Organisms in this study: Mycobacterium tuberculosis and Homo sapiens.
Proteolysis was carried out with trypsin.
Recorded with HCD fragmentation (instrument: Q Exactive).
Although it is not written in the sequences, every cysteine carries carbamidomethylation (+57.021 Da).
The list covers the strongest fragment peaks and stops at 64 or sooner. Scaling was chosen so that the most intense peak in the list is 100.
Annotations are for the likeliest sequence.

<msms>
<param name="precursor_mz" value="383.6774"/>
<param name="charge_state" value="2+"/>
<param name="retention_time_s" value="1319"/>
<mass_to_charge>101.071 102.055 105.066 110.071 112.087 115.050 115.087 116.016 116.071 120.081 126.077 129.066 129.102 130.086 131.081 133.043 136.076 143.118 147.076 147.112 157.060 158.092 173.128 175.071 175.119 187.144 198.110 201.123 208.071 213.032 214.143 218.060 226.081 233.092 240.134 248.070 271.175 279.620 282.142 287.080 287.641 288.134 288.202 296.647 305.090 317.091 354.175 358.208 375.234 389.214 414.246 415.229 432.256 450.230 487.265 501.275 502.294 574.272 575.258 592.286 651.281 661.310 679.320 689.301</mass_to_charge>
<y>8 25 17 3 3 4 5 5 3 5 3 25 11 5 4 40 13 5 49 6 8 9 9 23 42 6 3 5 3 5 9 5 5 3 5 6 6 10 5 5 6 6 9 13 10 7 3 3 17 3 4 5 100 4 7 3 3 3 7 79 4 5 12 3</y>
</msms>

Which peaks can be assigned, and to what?
112.087 = imm R-NH3; 133.043 = imm C(cam); 147.076 = a2; 157.060 = b2-H2O; 158.092 = y1-NH3; 173.128 = internal-SL-CO; 175.071 = b2; 175.119 = y1; 201.123 = internal-SL; 218.060 = internal-CG; 248.070 = internal-SC; 271.175 = y2-NH3; 287.080 = internal-SCG-H2O; 287.641 = y5-H2O 2+; 288.134 = y5-NH3 2+; 288.202 = y2; 296.647 = y5 2+; 305.090 = internal-SCG; 317.091 = b3-H2O; 358.208 = y3-NH3; 375.234 = y3; 414.246 = y4-H2O; 415.229 = y4-NH3; 432.256 = y4; 574.272 = y5-H2O; 575.258 = y5-NH3; 592.286 = y5; 661.310 = y6-H2O; 679.320 = y6

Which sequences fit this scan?
* SSCGSLR, probability 0.99

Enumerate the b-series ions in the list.
b2.